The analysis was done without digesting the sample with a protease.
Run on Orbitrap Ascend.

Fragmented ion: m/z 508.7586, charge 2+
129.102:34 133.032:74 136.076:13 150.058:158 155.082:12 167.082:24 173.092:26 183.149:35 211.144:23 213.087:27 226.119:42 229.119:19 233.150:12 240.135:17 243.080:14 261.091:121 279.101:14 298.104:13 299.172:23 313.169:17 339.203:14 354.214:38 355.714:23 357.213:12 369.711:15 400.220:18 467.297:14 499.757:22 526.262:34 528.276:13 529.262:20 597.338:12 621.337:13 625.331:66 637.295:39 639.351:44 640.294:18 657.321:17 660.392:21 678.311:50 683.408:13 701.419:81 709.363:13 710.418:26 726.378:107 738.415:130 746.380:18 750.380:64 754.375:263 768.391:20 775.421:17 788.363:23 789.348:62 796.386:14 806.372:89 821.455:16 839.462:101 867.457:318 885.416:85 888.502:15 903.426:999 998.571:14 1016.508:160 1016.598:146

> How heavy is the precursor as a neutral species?
The m/z less the proton mass (1.00728), all multiplied by 2, is 1015.503 Da.

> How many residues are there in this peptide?
Residues: 9.

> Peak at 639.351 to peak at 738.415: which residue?
Spacing 99.064 -> valine (V), residue mass 99.068.

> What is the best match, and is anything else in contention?
LPQKGDVEM
Conf.: 0.99

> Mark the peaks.
mz,ion
903.426,y8
867.457,b8
1016.508,p
150.058,y1
738.415,b7
261.091,y2-H2O
839.462,a8
806.372,y7
885.416,y8-H2O
625.331,internal-PQKGDV
789.348,y7-NH3
678.311,y6
639.351,b6
226.119,internal-PQ
354.214,internal-PQK
183.149,a2
526.262,internal-PQKGD
710.418,a7
788.363,y7-H2O
211.144,b2
499.757,p-H2O²⁺
229.119,internal-VE
400.220,internal-KGDV
369.711,b7²⁺
279.101,y2
339.203,b3
467.297,b4
621.337,b6-H2O
Another precursor seems to contribute: KLDPTKTTL [z=2] - y2 233.150, b3 357.213, y6 660.392, b6 683.408, y7 775.421, y8 888.502